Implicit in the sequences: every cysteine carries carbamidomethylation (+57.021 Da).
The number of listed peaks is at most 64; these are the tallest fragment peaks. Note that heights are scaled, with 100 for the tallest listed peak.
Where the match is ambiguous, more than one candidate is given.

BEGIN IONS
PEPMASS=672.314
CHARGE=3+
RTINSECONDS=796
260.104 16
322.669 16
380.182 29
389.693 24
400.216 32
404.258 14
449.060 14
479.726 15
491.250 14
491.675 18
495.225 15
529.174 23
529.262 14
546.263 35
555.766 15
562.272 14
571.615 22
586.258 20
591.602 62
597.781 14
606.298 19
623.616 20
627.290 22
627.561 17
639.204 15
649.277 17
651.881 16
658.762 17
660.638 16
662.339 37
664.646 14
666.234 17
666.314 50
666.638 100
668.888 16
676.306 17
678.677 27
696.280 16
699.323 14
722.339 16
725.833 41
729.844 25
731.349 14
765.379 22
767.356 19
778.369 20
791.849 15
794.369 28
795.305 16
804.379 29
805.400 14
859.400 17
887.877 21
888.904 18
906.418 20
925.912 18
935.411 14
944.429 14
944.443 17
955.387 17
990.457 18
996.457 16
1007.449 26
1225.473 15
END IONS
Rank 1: EIGQHVTGWTEDEETRK (high, 99%)
Modified residues: none
Molecular formula: C85H131N25O32
Matched intensity: 42%
Bonds covered: 9 of 16
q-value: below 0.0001
Annotation: 322.669 [y_5-H2O^2], 380.182 [y_6-H2O^2], 404.258 [y_3], 495.225 [y_8-H2O^2], 546.263 [b_10-H2O^2], 591.602 [y_15^3], 662.339 [y_5], 666.314 [precursor-H2O^3], 666.638 [precursor-NH3^3], 676.306 [y_11^2], 725.833 [y_12^2], 765.379 [b_7], 794.369 [y_13^2], 804.379 [b_8-H2O], 906.418 [y_7], 925.912 [b_16-H2O^2], 990.457 [b_9-H2O], 1007.449 [y_8]

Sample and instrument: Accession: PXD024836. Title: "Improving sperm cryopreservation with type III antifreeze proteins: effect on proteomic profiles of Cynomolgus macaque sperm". Recorded for this sample: organism: Macaca fascicularis; material: sperm. Digested with trypsin. Mass spectrometer: timsTOF Pro.